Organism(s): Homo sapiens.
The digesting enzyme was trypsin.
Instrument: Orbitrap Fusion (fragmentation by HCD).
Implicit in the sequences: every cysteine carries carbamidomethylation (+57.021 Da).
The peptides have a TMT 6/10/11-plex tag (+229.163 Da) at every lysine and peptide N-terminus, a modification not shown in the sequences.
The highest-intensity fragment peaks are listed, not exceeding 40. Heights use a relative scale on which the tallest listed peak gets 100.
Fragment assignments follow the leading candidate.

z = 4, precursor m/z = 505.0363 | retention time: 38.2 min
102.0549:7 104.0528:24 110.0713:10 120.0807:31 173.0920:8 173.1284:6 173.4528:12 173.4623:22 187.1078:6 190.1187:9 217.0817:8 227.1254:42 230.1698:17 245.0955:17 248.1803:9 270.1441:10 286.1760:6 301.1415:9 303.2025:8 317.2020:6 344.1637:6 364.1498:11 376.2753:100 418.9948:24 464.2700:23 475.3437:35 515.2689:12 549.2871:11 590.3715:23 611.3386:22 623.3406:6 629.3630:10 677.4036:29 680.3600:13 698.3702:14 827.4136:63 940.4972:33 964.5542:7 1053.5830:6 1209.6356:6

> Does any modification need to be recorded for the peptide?
None to report.

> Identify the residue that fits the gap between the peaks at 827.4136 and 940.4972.
Taking the difference yields 113.0836, in agreement with leucine or isoleucine (L/I), residue mass 113.0841.

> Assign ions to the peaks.
376.28,y1
475.34,y2
590.37,y3
677.40,y4
964.55,y7
317.20,b1
464.27,b2
611.34,b3
698.37,b4
827.41,b5
940.50,b6
1053.58,b7
680.36,b4-H2O
1209.64,b9-H2O
217.08,int(SE)
364.15,int(FSE)
102.05,immonium E
120.08,immonium F
230.17,whole tag

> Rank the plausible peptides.
SFFSEIISSISDVK
How sure: confident, 99%